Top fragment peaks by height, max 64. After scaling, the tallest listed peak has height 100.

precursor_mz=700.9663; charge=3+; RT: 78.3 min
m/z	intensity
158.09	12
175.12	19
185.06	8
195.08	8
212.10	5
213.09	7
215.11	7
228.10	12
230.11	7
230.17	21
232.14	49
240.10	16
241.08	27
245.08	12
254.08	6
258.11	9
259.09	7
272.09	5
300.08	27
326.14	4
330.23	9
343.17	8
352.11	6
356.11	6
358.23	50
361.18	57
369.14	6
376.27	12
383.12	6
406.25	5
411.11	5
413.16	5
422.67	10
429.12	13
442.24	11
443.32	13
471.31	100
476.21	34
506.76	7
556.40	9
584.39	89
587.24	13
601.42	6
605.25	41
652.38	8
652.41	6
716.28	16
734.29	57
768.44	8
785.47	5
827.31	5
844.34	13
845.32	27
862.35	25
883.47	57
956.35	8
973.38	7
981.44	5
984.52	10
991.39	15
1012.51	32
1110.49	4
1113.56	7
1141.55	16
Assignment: [TMT6plex]-QLLDS[Phospho]DEEQEEDEGR
Est. probability: 99%
Other contenders: none
Modified residues: a TMT 6/10/11-plex tag on the N-terminus and phosphorylation on S5 | Molecular formula: C78[13C]4H131N21[15N]O40P | Precursor error: +1.7 ppm | Intensity explained: 81% | Bonds covered: 12 of 14 | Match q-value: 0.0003 | Taxon: Homo sapiens
Annotation: 158.09 -> y(1)-NH3, 175.12 -> y(1), 215.11 -> y(2)-NH3, 230.11 -> int EQ-CO, 230.17 -> whole tag, 232.14 -> y(2), 240.10 -> int EQ-H2O, 241.08 -> int EE-H2O, 245.08 -> int DE, 258.11 -> int EQ, 259.09 -> int EE, 330.23 -> a(1), 343.17 -> y(3)-H2O, 358.23 -> b(1), 361.18 -> y(3), 422.67 -> y(7)-H2O(2+), 443.32 -> a(2), 471.31 -> b(2), 476.21 -> y(4), 556.40 -> a(3), 584.39 -> b(3), 587.24 -> y(5)-H2O, 605.25 -> y(5), 716.28 -> y(6)-H2O, 734.29 -> y(6), 768.44 -> b(5)-H3PO4, 844.34 -> y(7)-H2O, 845.32 -> y(7)-NH3, 862.35 -> y(7), 883.47 -> b(6)-H3PO4, 973.38 -> y(8)-H2O, 981.44 -> b(6), 991.39 -> y(8), 1012.51 -> b(7)-H3PO4, 1110.49 -> b(7), 1141.55 -> b(8)-H3PO4

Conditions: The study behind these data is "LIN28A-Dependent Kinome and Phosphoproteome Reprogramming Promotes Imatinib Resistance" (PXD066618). Source organism: Homo sapiens. Sample conditions: material: cells; medium: IMDM with GlutaMAX and 10% fetal bovine serum; extract: pSer/pThr phosphopeptides (Ti4+-IMAC). Protease used: trypsin. Acquired on Q Exactive Plus with HCD.